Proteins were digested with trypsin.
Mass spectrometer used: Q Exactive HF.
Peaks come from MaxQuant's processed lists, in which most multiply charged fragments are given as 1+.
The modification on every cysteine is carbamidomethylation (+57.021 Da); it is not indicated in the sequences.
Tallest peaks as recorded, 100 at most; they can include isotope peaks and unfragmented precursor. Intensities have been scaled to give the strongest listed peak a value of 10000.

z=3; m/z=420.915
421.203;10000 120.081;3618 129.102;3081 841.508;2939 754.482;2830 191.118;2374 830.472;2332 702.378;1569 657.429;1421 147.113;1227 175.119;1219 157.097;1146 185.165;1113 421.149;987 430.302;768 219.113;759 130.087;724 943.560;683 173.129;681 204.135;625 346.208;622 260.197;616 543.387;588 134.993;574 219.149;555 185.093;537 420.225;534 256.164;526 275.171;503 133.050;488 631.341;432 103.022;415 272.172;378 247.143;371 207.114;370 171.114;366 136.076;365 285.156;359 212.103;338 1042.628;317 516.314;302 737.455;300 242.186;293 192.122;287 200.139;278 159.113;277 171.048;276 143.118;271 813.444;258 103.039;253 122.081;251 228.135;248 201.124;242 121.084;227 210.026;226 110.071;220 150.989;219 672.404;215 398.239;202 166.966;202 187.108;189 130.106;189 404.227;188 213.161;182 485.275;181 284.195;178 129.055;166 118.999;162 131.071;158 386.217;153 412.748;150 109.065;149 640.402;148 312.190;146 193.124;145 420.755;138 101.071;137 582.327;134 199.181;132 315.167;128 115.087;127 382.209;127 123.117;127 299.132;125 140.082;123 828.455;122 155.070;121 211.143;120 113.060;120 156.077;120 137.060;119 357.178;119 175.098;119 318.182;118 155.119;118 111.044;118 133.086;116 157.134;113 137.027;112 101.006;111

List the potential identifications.
AFVIKADGIAAGK, probability 0.99

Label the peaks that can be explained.
m/z 147.113: y1
m/z 204.135: y2
m/z 275.171: y3
m/z 346.208: y4
m/z 516.314: y6
m/z 631.341: y7
m/z 702.378: y8
m/z 830.472: y9
m/z 943.560: y10
m/z 1042.628: y11
m/z 219.113: b2
m/z 318.182: b3
m/z 129.102: y1-H2O
m/z 130.087: y1-NH3
m/z 187.108: y2-NH3
m/z 813.444: y9-NH3
m/z 485.275: b10-NH3++
m/z 191.118: a2
m/z 256.164: int IAA
m/z 315.167: int KAD
m/z 357.178: int ADGI
m/z 120.081: F immonium
m/z 121.084: F immonium isotope
m/z 130.106: y1-H2O isotope
m/z 192.122: a2 isotope